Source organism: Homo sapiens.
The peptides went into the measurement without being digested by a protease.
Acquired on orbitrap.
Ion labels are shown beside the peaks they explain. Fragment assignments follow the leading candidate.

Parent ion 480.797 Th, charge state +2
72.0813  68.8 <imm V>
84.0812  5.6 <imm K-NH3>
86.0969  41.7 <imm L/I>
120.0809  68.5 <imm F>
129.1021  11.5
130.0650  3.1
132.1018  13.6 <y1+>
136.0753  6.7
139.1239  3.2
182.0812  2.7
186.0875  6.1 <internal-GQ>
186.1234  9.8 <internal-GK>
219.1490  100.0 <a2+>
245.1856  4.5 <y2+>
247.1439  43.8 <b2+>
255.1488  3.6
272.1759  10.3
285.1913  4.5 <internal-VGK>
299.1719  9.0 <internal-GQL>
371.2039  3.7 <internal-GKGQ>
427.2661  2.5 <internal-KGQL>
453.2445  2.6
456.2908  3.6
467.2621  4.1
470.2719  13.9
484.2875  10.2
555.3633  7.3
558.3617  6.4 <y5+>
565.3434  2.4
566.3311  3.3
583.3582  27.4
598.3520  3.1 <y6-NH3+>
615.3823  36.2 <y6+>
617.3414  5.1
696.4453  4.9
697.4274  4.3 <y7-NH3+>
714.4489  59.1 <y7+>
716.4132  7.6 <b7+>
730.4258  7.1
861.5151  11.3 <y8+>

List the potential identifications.
VFVGKGQLI (confidence 0.99)

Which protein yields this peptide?
Peptidyl-prolyl cis-trans isomerase FKBP9 (FKBP9, O95302), residues 83 to 91.

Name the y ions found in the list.
y1, y2, y5, y6, y7 and y8.

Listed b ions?
b2 and b7.